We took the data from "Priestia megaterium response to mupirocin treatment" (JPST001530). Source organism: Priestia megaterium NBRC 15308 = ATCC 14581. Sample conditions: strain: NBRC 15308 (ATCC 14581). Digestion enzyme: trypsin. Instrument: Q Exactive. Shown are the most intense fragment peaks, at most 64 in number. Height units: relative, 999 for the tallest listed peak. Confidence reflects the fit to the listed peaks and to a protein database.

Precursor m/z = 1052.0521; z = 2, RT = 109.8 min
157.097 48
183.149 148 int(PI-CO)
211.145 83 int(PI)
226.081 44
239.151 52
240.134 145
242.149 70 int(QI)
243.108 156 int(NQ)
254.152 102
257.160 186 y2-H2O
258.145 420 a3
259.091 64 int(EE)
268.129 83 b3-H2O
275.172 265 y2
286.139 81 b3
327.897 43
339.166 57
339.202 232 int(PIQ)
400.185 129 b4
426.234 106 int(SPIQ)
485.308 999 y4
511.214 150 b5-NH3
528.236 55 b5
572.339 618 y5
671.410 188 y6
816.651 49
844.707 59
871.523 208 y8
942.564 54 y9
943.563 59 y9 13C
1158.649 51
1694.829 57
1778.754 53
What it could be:
#1 DGLNQIEEYVASIVSPIQK (firm)
Mods: none
Protein: Tryptophan synthase alpha chain (trpA, A0A0B6AB68)
Protein positions: 237-255
Observed mass: 2102.090 Da
Order not fixed by the main ion series: D1-L3, I6-V10, S12-I13, P16-I17, Q18-K19